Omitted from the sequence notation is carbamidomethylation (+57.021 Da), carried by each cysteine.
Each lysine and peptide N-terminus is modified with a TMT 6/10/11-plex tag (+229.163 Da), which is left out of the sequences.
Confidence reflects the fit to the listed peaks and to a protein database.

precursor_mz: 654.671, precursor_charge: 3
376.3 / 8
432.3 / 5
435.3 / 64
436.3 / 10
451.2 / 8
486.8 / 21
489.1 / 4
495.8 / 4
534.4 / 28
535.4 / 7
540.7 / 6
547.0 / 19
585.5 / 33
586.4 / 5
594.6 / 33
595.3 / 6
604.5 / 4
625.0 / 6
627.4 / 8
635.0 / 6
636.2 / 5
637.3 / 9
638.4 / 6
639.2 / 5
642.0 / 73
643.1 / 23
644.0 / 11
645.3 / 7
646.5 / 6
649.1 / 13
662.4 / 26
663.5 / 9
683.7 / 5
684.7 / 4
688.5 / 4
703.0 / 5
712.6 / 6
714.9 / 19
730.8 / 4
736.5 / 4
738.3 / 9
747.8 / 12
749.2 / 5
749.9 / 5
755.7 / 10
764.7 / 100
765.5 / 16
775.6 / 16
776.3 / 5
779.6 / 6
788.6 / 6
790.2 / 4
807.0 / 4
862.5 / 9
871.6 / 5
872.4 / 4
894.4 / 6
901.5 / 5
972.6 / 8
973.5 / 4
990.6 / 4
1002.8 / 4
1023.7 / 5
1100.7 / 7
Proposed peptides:
  FETMYAQSLQVPYR, 99%
Mods: only the fixed ones | Monoisotopic mass: 1960.9920 Da | Cleavages seen: 8 of 13 | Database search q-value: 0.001 | From protein: ATP-dependent translocase ABCB1 (Abcb1b, P06795) | Taxon: Mus musculus | Precursor neutral mass: 1960.991 Da | Order not shown by the fragments: F1-M4, P12-R14
Assigned peaks: 435.3 y3 | 436.3 y3 isotope | 486.8 y8-18^2 or b6^2 | 534.4 y4 | 535.4 y4 isotope | 585.5 b8-18^2 | 594.6 b8^2 | 642.0 b9-18^2 | 649.1 parent-18^3 | 662.4 y5 | 663.5 y5 isotope | 714.9 b10^2 | 738.3 b4 | 755.7 b11-18^2 | 764.7 b11^2 | 775.6 y6 | 862.5 y7 | 901.5 b5 | 990.6 y8 | 1100.7 b7

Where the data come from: This sample is of Mus musculus origin. The peptides result from digestion with trypsin. The fragments were produced by CID. MS2 resolution: low (0.5 m/z tolerance).